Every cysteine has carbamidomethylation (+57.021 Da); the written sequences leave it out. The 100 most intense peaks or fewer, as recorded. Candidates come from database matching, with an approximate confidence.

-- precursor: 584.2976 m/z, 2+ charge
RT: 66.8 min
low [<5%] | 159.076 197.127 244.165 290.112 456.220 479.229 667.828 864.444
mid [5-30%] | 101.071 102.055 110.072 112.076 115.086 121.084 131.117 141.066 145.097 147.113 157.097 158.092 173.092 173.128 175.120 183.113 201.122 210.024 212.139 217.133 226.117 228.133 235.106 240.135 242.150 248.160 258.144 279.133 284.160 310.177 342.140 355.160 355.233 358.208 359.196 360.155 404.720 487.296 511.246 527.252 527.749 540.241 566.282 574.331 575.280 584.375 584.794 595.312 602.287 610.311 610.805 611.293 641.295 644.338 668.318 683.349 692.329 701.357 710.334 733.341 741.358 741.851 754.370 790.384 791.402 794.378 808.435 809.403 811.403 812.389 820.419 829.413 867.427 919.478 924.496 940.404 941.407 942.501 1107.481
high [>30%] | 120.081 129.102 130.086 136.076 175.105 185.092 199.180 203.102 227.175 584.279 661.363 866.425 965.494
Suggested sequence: TTVGVDGS(fo)LYK (85%)
Calculated mass: 1166.5819 Da
Error: -1.1 ppm
Backbone bonds with an ion: 7 of 10
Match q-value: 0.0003
Protein match: Hexokinase-1 (Hk1, P17710)
Protein's organism: Mus musculus
Neutral mass: 1166.581 Da
Peak assignments: 147.113 (y1) | 310.177 (y2) | 595.312 (y5) | 710.334 (y6) | 809.403 (y7) | 866.425 (y8) | 965.494 (y9) | 203.102 (b2) | 359.196 (b4) | 129.102 (y1-18) | 130.086 (y1-17) | 692.329 (y6-18) | 791.402 (y7-18) | 185.092 (b2-18) | 284.160 (b3-18) | 175.105 (a2) | 240.135 (internal TVG-18) | 258.144 (internal TVG) | 136.076 (immonium Y) | 867.427 (y8 iso1)

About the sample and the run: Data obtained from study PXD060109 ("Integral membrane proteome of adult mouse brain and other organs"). Organism(s): Mus musculus. Sample conditions: genotype: wild type; material: heart; extract: integral membrane fraction (carbonate-extracted); time: adult. The proteins were cleaved with trypsin.